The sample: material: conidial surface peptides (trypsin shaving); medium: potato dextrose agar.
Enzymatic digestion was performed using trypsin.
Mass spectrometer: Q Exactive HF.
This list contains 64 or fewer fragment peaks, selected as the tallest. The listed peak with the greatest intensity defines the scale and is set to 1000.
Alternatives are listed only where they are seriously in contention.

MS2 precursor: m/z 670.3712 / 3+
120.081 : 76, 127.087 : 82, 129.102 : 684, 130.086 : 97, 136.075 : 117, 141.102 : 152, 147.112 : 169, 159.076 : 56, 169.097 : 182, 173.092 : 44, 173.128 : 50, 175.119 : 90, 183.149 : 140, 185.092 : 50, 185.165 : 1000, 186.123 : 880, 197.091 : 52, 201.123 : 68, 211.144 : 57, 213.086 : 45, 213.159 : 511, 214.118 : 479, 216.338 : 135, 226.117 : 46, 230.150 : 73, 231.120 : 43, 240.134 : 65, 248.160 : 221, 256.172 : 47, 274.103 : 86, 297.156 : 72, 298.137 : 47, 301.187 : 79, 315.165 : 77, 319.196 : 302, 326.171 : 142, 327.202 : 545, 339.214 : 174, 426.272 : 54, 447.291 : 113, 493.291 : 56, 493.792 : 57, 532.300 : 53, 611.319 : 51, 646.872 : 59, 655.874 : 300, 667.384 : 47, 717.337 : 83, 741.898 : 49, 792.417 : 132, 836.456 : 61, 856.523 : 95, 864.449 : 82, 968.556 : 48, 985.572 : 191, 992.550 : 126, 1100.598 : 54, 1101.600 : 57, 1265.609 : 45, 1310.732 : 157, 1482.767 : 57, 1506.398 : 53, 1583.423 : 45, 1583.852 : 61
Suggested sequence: IVNVTGDPIDERGPVKATK (99%)
Elemental formula: C87H149N25O29
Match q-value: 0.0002
Source protein: ATP synthase subunit beta (ALT_6873, A0AAN4PNT8)
Protein positions: 133-151
Residues the ladder does not order: I1-V2, G6-D7, P8-I9, R12-V15
What each peak is:
mz,ion
129.102,y1-H2O
130.086,y1-NH3
147.112,y1
159.076,internal-TG
173.092,internal-AT
173.128,internal-VT-CO
183.149,internal-PI-CO
185.092,internal-DP-CO
185.165,a2
186.123,internal-VN-CO
201.123,internal-VT
211.144,internal-PI
213.086,internal-DP
213.159,b2
214.118,internal-VN
230.150,y2-H2O
248.160,y2
274.103,internal-TGD
297.156,internal-NVT-H2O
301.187,y3-H2O
315.165,internal-NVT
319.196,y3
326.171,internal-DPI
327.202,b3
426.272,b4
447.291,y4
493.291,y9 2+
493.792,y9 2+ iso1
646.872,y12-H2O 2+
655.874,y12 2+
741.898,y14 2+
792.417,y15 2+
856.523,y8
968.556,y9-NH3
985.572,y9
1100.598,y10
1101.600,y10 iso1
1310.732,y12
1482.767,y14
1583.852,y15